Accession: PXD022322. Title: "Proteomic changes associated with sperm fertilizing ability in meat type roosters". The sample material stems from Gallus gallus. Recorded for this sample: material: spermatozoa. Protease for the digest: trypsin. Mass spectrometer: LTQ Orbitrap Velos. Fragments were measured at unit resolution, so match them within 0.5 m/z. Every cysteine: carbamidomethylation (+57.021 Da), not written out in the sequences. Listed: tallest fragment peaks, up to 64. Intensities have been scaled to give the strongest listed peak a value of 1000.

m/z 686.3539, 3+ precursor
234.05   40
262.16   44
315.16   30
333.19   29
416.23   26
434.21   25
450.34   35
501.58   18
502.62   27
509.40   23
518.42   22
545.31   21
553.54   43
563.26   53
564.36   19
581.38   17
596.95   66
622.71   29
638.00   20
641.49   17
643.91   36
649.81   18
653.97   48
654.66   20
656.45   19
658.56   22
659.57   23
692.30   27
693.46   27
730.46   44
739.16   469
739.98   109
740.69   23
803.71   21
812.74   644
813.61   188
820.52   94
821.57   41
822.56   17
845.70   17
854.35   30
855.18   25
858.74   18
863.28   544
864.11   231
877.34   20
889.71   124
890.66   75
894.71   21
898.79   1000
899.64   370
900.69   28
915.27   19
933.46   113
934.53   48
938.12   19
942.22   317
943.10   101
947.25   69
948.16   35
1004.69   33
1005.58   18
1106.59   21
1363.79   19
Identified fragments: {"y17++ or b17++": 898.79, "b18++": 942.22, "b17-H2O++ or y17-H2O++": 889.71, "b18-H2O++ or b18-NH3++": 933.46, "y12-H2O++": 653.97, "a2+": 234.05, "y6+": 692.30}
Match: TCIGVTTVLSMTTLM[Oxidation]IGSR
Confidence: speculative
Other possibilities: TCIGVTTVLSM[Oxidation]TTLMIGSR (speculative)
Neutral mass: 2056.040 Da